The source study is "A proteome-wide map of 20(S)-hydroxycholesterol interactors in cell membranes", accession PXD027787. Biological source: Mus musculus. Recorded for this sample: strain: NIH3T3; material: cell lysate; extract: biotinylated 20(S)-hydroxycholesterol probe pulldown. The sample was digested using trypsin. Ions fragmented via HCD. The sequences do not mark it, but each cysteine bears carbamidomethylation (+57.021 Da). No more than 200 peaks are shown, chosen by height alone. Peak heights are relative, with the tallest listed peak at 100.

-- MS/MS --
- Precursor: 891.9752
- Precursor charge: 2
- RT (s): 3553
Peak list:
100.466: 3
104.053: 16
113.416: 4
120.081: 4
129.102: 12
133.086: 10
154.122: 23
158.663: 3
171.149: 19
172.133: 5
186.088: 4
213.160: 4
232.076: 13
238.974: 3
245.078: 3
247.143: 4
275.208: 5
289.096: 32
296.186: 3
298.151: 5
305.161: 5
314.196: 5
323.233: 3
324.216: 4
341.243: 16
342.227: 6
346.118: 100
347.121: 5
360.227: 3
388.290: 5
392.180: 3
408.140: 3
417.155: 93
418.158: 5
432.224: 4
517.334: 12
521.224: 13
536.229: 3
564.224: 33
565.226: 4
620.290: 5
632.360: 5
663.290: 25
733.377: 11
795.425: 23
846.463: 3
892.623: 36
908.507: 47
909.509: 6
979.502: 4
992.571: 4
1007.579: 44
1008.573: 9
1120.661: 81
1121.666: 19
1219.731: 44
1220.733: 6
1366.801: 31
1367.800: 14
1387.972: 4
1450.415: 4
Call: (+43.01)-GMGGAFVLVLYDEIKK 90%
PTMs: carbamylation on the N-terminus
Calculated monoisotopic mass: 1781.9386 Da
Precursor error: -1.5 ppm
Share of listed intensity explained: 78%
Cleavages seen: 13 of 15
Neutral mass: 1781.936 Da
Annotation:
imm M	104.05
imm F	120.08
y1-H2O+	129.10
internal-GGA	186.09
internal-VL	213.16
b2+	232.08
internal-DE	245.08
internal-FV	247.14
y2+	275.21
b3+	289.10
b4+	346.12
b4+ isotope	347.12
internal-FVL	360.23
y3+	388.29
internal-LYD	392.18
internal-YDE	408.14
b5+	417.16
b5+ isotope	418.16
y4+	517.33
internal-LYDE	521.22
a6+	536.23
b6+	564.22
b6+ isotope	565.23
y5+	632.36
b7+	663.29
y6+	795.43
y7+	908.51
y7+ isotope	909.51
y8+	1007.58
y9+	1120.66
y9+ isotope	1121.67
y10+	1219.73
y10+ isotope	1220.73
y11+	1366.80
y11+ isotope	1367.80